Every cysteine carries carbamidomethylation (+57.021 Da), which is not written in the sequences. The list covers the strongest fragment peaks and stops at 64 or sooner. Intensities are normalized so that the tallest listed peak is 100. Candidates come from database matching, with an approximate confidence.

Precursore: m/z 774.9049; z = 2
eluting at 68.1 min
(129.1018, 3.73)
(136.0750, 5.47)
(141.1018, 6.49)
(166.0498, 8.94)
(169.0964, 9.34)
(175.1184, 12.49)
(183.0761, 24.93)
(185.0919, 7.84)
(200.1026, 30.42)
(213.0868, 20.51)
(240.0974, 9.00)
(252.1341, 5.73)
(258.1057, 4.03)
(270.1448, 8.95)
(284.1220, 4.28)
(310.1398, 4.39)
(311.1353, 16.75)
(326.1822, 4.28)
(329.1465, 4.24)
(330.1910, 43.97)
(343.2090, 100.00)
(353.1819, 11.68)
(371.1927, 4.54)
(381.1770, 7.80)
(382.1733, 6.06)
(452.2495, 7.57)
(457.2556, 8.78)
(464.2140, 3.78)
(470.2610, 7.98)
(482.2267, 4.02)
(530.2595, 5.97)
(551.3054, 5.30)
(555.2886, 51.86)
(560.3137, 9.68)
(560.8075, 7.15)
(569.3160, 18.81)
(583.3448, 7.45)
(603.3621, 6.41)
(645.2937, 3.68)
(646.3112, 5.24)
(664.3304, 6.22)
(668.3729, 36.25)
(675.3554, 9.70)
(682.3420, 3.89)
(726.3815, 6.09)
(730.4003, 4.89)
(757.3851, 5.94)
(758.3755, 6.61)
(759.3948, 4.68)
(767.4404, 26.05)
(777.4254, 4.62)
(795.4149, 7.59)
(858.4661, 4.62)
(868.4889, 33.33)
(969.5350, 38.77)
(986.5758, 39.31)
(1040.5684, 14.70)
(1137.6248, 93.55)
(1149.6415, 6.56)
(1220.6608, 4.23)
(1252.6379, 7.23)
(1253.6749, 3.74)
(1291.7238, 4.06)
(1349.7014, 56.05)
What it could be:
- AQPDPATTVLPDPAR 0.99
Mods: none | Theoretical neutral mass: 1547.7944 Da | Backbone bonds with an ion: 10 of 14 | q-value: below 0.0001 | Protein match: Secreted protein (A4S10_00406, A0A045J2K4) | Location: 236-250 | Organism: Mycobacterium tuberculosis | Order not shown by the fragments: A1-Q2, P3-D4, P11-D12, P13-A14
Matched peaks: 141.1018 is int. PA-CO; 169.0964 is int. PA; 175.1184 is y1; 183.0761 is b2-NH3; 185.0919 is int. PD-CO; 200.1026 is b2; 213.0868 is int. PD; 252.1341 is int. PAT-H2O; 270.1448 is int. PAT; 284.1220 is int. DPA; 310.1398 is int. PDP; 326.1822 is y3-NH3; 343.2090 is y3; 371.1927 is int. PATT; 381.1770 is int. PDPA; 470.2610 is int. PATTV; 482.2267 is int. PDPAT; 555.2886 is y5; 560.3137 is y11-H2O^2; 560.8075 is y11-NH3^2; 569.3160 is y11^2; 583.3448 is int. PATTVL; 668.3729 is y6; 675.3554 is y13^2; 767.4404 is y7; 868.4889 is y8; 969.5350 is y9; 1040.5684 is y10; 1137.6248 is y11; 1349.7014 is y13

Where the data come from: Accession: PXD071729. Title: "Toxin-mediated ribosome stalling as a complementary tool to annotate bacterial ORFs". Taxonomy: Mycobacterium tuberculosis H37Rv. The proteins underwent trypsin digestion. Which instrument? Orbitrap Eclipse.